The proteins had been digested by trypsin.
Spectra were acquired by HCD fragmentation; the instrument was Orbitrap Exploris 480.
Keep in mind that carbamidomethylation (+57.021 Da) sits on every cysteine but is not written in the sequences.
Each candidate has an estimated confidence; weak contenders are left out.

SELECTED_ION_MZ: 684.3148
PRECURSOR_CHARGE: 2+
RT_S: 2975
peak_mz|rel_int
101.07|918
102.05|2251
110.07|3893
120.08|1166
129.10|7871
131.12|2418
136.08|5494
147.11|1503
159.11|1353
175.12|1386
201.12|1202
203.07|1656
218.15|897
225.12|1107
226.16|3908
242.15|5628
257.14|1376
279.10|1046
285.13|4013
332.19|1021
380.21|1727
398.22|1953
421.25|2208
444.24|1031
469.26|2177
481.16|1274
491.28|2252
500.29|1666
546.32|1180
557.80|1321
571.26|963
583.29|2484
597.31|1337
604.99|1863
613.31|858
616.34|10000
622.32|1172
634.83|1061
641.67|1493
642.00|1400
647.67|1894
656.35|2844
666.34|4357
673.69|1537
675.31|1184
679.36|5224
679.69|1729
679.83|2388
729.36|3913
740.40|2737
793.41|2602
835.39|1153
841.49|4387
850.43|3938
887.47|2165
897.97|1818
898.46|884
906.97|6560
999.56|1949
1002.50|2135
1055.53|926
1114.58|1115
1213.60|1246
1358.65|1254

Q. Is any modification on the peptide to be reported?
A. No modifications to list.

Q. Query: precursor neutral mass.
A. Neutral mass: 1366.615 Da; formula: (m/z − 1.00728) × 2.

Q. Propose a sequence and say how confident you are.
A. SDYDFGHTLNAK
How sure: almost certain

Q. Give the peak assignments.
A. immonium H (110.07), immonium F (120.08), y1-H2O (129.10), immonium Y (136.08), y1 (147.11), y2-NH3 (201.12), b2 (203.07), y2 (218.15), y3 (332.19), y8^2 (444.24), b4 (481.16), y5 (546.32), y10^2 (583.29), precursor-H2O^2 (675.31), y7 (740.40), y8 (887.47), y9 (1002.50)

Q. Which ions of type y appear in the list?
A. y1, y2, y3, y5, y7, y8, y9 and y10.